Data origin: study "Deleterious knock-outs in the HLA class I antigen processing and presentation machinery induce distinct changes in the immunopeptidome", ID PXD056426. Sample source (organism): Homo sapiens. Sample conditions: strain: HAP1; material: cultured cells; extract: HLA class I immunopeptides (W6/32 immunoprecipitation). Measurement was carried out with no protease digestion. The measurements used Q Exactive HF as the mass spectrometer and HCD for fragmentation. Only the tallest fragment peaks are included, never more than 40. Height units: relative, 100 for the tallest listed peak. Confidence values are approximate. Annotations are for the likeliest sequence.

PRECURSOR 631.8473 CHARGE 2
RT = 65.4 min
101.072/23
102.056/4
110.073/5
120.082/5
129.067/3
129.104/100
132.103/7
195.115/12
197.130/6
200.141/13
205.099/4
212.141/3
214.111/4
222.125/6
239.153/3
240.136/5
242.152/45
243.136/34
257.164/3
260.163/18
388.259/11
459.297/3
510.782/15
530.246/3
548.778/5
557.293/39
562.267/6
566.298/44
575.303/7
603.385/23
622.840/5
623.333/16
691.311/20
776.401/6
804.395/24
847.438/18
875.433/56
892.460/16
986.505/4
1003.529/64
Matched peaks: 1003.529 b8 | 875.433 b7 | 242.152 y2-H2O | 566.298 b9 2+ | 557.293 b9-H2O 2+ | 243.136 y2-NH3 | 804.395 b6 | 101.072 Q immonium | 691.311 b5 | 260.163 y2 | 847.438 a7 | 623.333 p-NH3 2+ | 200.141 int AK | 388.259 y3 | 132.103 y1 | 562.267 b4 | 776.401 a6 | 120.082 F immonium | 622.840 p-H2O 2+ | 102.056 E immonium | 986.505 b8-NH3 | 257.164 int KQ | 459.297 y4
Interpretation: REFEELAKQL 99%
Modifications: none | Formula: C56H91N15O18 | Mass error: +10.6 ppm | Backbone bonds with an ion: 6 of 9 | From protein: G-protein coupled receptor-associated sorting protein 2 (GPRASP2, Q96D09) | Organism: Homo sapiens | Stretches of unproven order: R1-E4